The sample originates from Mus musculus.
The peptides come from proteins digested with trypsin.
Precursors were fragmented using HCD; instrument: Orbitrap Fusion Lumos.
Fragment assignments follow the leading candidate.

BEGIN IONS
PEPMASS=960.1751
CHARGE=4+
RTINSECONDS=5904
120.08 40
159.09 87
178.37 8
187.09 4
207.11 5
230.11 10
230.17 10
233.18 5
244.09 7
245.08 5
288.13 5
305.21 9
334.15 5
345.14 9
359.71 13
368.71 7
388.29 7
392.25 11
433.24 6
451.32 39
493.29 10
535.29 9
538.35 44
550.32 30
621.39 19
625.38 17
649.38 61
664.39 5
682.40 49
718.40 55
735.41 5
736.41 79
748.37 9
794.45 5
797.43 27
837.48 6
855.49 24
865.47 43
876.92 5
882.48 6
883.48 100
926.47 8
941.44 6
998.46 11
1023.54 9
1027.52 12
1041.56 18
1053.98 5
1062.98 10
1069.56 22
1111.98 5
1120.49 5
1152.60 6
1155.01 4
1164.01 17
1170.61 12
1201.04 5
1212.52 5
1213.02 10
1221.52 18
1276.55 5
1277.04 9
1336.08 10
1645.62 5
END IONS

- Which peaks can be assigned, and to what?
  120.08 immonium F
159.09 immonium W
230.11 internal TQ
244.09 internal QD
245.08 internal DE
288.13 internal WT
305.21 whole tag
334.15 internal FW
345.14 internal TQD
392.25 b1
451.32 y1
493.29 b2
538.35 y2
550.32 b3
621.39 a4
625.38 y3
649.38 b4
664.39 y4-H2O
682.40 y4
718.40 b5-H2O
736.41 b5
748.37 y11-H3PO4(2+)
797.43 y5
855.49 a6
865.47 b6-H2O
876.92 y13-H3PO4(2+)
883.48 b6
926.47 y6
941.44 y14-H3PO4(2+)
998.46 y15-H3PO4(2+)
1027.52 y7
1041.56 a7
1062.98 y16-H3PO4(2+)
1069.56 b7
1111.98 y16(2+)
1120.49 y17-H3PO4(2+)
1152.60 b8-H2O
1164.01 y18-H3PO4(2+)
1170.61 b8
1201.04 b18(2+)
1221.52 y19-H3PO4(2+)
1336.08 y21-H3PO4(2+)

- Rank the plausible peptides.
  (+304.21)-STGVSFWTQDSDENEQERQS(+79.97)DTEDGSSK(+304.21) (high)

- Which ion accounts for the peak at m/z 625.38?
  The ion y3 accounts for m/z 625.38: the last 3 residues (SSK), charge 1+.